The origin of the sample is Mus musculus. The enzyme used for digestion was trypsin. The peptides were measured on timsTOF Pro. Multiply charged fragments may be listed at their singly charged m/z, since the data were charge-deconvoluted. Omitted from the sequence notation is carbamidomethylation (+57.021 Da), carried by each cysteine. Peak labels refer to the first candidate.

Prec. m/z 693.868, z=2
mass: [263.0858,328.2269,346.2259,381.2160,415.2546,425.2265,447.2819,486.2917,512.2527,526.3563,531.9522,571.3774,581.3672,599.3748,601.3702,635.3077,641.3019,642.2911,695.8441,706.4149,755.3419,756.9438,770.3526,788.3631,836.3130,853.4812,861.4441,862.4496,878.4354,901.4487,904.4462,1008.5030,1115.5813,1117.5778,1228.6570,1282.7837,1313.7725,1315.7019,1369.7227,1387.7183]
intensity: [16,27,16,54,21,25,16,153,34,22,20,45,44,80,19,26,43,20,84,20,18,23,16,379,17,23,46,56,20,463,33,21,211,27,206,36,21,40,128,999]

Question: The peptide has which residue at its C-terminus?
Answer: Lysine [K].

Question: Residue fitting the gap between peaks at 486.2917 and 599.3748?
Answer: Gap: 113.0831 | Match: leucine or isoleucine (L/I) | Residue mass: 113.0841

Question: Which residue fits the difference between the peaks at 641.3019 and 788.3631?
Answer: The observed gap, 147.0612, agrees with the residue mass of phenylalanine (F), 147.0684.

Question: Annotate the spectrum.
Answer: 381.22 = y3 +AYK, 512.25 = y4 +M, 641.30 = y5 +E, 788.36 = y6 +F, 901.45 = y7 +L, 1115.58 = y8 +K(+86.04), 1228.66 = y9 +L, 1315.70 = y10 +S, 486.29 = b4, 599.37 = b5 +L, 770.35 = y6-H2O, 581.37 = b5-H2O, 571.38 = a5, 415.25 = int. SLK(+86.04)

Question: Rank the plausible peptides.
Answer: ASLK(+86.04)LFEMAYK (strong)

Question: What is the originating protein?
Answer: Stress-70 protein, mitochondrial (Hspa9, P38647), residues 643 to 653.

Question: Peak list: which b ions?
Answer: b4 and b5.

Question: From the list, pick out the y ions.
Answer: y3, y4, y5, y6, y7, y8, y9 and y10.

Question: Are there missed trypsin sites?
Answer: Missed cleavages: none.